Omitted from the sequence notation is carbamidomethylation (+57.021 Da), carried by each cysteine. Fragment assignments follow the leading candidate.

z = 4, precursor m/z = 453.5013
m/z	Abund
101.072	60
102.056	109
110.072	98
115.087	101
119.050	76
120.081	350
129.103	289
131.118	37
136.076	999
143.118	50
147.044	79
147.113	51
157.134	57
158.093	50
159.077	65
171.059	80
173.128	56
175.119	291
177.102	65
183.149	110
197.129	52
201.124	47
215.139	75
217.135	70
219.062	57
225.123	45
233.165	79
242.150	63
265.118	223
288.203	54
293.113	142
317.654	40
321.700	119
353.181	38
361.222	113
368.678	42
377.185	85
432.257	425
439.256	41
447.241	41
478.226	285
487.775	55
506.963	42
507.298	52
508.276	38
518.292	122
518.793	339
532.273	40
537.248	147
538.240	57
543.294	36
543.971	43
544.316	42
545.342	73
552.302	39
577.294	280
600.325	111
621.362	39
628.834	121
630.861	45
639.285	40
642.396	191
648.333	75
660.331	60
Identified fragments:
| m/z | ion |
|---|---|
| 175.119 | y1 |
| 361.222 | y3 |
| 432.257 | y4 |
| 545.342 | y5 |
| 642.396 | y6 |
| 321.700 | y6++ |
| 506.963 | y13+++ |
| 293.113 | b2 |
| 158.093 | y1-NH3 |
| 630.861 | y11-NH3++ |
| 265.118 | a2 |
| 159.077 | int AS |
| 242.150 | int LQ |
| 101.072 | immonium Q |
| 102.056 | immonium E |
| 110.072 | immonium H |
| 136.076 | immonium Y |
| 507.298 | y13+++ isotope |
Proposed sequence: YELQQIKHEPIASVR
ID confidence: 0.99
Other possibilities: none found
PTMs: none; Chemical formula: C81H131N23O24; Calculated mass: 1809.9737 Da; Mass error: +1.3 ppm; Share of listed intensity explained: 43%; Bond coverage: 6 of 14; Protein: Lysine-specific demethylase RSBN1L (RSBN1L, Q6PCB5); Organism: Homo sapiens; Observed mass: 1809.976 Da; Residues whose order the peaks leave open: Y1-E2, L3-E9, S13-V14

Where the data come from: The sample is from Homo sapiens. Recorded for this sample: strain: HEK293T; medium: DMEM with 10% fetal calf serum and 2 mM glutamine; method: Q Exactive, HCD, label-free. enzyme=trypsin. The technique used to fragment the peptides was HCD.